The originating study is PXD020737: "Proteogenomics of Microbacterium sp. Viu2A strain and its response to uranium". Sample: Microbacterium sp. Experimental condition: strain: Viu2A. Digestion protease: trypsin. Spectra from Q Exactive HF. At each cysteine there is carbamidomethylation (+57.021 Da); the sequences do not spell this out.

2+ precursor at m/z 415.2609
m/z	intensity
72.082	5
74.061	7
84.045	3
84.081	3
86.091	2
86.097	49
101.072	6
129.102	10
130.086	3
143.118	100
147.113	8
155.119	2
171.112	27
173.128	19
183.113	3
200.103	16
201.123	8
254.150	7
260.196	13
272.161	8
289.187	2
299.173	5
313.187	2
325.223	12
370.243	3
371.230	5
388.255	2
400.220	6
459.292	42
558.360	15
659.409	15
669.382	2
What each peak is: 147.113 -> y1 | 260.196 -> y2 | 388.255 -> y3 | 459.292 -> y4 | 558.360 -> y5 | 659.409 -> y6 | 171.112 -> b2 | 272.161 -> b3 | 371.230 -> b4 | 129.102 -> y1-H2O | 130.086 -> y1-NH3 | 370.243 -> y3-H2O | 254.150 -> b3-H2O | 143.118 -> a2 | 173.128 -> internal-TV-CO | 183.113 -> internal-TV-H2O | 200.103 -> internal-AQ | 201.123 -> internal-TV | 299.173 -> internal-VAQ | 313.187 -> internal-AQL | 400.220 -> internal-TVAQ | 72.082 -> imm V | 74.061 -> imm T | 84.045 -> imm Q-NH3 | 84.081 -> imm K-NH3 | 86.097 -> imm L/I | 101.072 -> imm Q
Proposed peptide: GLTVAQLK (99%)
Elemental formula: C37H68N10O11; Calculated mass: 828.5069 Da; Precursor mass error: +0.4 ppm; Share of listed intensity explained: 95%; Stretches of unproven order: G1-L2